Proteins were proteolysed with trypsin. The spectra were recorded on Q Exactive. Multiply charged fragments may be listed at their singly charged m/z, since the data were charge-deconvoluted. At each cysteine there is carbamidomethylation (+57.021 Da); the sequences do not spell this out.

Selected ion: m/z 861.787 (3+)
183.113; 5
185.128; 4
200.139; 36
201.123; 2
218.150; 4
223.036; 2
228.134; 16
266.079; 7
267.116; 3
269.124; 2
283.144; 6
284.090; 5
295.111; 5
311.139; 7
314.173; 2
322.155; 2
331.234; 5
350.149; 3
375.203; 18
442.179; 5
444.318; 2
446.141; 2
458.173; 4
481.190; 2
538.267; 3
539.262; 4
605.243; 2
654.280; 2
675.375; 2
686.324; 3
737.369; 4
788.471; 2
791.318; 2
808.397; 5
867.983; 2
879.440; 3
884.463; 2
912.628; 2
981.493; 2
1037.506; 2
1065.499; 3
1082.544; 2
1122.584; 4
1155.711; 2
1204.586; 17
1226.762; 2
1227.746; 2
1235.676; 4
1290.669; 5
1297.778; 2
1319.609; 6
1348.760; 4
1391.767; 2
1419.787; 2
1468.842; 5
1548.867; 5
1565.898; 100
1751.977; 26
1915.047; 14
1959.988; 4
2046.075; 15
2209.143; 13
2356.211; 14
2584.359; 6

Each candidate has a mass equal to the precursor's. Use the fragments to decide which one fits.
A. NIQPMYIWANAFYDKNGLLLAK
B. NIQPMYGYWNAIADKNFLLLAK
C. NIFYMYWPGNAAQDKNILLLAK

Answer: C (NIFYMYWPGNAAQDKNILLLAK). The b and y ions that match come to 5 for A, 5 for B and 16 for C.

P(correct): 0.99
Fragment annotation:
185.128 → internal LA
200.139 → a2
201.123 → y2-17
218.150 → y2
228.134 → b2
267.116 → internal YM-28
269.124 → internal PGN
283.144 → internal FY-28
295.111 → internal YM
311.139 → internal FY
322.155 → internal YW-28
331.234 → y3
350.149 → internal YW
375.203 → b3
442.179 → internal FYM
444.318 → y4
458.173 → internal YMY
481.190 → internal MYW
538.267 → b4
605.243 → internal FYMY
867.983 → y16-17^2
912.628 → y8
1155.711 → y10
1297.778 → y12
1468.842 → y14
1548.867 → y15-17
1565.898 → y15
1751.977 → y16
1915.047 → y17
2046.075 → y18
2209.143 → y19
2356.211 → y20